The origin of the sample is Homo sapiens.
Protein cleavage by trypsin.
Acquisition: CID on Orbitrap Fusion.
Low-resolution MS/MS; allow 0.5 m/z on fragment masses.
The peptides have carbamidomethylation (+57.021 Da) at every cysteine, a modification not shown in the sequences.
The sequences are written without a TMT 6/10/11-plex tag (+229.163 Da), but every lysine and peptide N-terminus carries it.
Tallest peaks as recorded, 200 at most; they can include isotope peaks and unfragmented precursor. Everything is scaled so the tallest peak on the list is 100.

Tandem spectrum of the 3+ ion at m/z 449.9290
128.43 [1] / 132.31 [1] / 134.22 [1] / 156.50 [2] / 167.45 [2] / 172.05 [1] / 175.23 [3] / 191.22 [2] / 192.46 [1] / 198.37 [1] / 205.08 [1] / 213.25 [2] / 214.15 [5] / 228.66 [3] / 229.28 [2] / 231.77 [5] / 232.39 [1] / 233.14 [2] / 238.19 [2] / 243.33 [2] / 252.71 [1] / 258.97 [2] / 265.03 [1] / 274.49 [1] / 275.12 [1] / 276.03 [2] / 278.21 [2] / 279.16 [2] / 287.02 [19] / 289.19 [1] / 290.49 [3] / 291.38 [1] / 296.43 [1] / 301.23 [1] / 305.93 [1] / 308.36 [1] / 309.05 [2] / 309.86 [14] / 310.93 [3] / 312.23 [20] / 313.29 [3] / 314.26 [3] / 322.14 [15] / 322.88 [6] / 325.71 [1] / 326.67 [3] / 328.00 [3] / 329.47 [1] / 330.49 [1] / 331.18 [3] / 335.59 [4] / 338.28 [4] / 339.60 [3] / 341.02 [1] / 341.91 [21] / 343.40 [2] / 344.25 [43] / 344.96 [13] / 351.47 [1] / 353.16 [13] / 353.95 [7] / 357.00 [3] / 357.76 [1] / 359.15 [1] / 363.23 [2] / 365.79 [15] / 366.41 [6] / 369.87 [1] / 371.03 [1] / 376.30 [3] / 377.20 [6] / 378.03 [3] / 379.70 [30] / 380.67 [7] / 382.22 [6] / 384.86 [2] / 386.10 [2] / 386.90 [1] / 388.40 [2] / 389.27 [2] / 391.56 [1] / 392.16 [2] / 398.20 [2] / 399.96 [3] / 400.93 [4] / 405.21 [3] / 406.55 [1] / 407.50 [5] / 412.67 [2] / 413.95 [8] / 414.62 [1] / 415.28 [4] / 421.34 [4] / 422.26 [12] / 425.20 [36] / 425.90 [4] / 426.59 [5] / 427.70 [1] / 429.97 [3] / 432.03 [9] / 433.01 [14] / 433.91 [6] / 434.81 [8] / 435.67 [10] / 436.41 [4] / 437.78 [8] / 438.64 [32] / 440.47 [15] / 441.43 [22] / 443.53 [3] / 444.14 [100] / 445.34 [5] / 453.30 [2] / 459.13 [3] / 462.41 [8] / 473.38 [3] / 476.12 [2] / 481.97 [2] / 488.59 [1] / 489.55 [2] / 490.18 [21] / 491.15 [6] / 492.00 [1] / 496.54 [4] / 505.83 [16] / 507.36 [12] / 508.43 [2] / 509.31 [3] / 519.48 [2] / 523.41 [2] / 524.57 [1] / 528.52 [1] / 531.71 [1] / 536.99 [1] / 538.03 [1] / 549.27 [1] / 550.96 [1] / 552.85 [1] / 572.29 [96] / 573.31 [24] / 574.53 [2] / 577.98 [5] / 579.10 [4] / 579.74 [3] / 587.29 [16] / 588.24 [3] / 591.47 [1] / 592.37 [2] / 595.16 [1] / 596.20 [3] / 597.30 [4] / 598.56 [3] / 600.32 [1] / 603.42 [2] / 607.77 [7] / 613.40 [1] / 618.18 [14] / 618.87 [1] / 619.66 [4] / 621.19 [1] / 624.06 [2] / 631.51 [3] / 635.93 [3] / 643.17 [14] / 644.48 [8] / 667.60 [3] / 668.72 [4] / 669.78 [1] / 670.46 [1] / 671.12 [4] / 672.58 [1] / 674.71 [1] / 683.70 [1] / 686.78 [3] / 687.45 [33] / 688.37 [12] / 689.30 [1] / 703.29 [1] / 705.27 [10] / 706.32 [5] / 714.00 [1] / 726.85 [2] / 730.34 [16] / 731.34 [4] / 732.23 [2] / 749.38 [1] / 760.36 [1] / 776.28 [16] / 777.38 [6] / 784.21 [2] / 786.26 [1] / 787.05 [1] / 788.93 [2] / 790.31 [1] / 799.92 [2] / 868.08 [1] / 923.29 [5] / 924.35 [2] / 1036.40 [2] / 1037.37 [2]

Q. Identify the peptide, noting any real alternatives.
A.
* FLQSAFLHR 99%

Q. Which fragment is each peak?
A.
287.02,y7^3+ or y4^2+
312.23,y2
322.14,y5^2+
344.25,b4-H2O^2+
353.16,b4^2+
365.79,y6^2+
377.20,b1
379.70,b5-H2O^2+
425.20,y3
444.14,parent-H2O^3+
490.18,b2
491.15,b2 iso1
572.29,y4
573.31,y4 iso1
587.29,b8^2+
618.18,b3
643.17,y5
705.27,b4
706.32,b4 iso1
730.34,y6
731.34,y6 iso1
776.28,b5
777.38,b5 iso1

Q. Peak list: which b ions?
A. b1, b2, b3, b4, b5 and b8.

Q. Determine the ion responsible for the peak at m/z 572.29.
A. The annotation at m/z 572.29 is y4, which stands for the last 4 residues (FLHR), charge 1+.

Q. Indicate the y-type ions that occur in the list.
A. y2, y3, y4, y5 and y6.

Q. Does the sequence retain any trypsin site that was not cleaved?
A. Zero.